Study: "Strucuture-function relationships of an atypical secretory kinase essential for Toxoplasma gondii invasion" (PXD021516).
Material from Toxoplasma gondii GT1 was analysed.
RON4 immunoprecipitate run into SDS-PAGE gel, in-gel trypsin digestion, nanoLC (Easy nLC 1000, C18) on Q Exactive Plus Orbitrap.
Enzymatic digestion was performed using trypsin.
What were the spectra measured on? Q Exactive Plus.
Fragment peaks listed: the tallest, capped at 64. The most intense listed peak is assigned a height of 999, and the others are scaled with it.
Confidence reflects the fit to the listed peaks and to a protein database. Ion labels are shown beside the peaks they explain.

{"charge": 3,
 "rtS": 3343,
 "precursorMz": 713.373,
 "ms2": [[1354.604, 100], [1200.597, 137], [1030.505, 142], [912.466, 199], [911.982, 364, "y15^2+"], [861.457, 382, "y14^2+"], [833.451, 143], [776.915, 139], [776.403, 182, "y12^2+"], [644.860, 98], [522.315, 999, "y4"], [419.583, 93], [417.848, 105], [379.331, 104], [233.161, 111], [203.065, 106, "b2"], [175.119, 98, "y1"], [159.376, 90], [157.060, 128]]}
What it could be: {"SDLTGIFLFTSYRDPHLR": "90%"}
Formula: C98H148N26O28
Bonds covered: 6 of 17
Protein's organism: Toxoplasma gondii
Order taken from the database: S1-D2, G5-I6, F7-D14, P15-L17